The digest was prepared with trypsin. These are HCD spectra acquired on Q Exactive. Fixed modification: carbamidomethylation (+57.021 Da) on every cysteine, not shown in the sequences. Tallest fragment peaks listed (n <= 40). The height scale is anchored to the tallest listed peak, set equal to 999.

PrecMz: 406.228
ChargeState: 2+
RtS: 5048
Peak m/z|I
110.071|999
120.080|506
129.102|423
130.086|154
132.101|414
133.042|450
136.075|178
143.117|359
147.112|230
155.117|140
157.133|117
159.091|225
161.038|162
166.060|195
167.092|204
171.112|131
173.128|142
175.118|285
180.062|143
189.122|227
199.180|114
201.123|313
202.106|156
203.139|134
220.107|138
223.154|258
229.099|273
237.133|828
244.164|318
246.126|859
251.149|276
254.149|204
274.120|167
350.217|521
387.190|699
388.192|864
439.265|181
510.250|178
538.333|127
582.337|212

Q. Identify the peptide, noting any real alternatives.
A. CLVHIGL
Conf.: very high, 98%

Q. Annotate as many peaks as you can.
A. 110.071 -> imm(H) | 132.101 -> y1 | 133.042 -> a1 | 171.112 -> y2-H2O | 189.122 -> y2 | 246.126 -> a2 | 274.120 -> b2 | 350.217 -> int LVH | 439.265 -> y4 | 510.250 -> b4 | 538.333 -> y5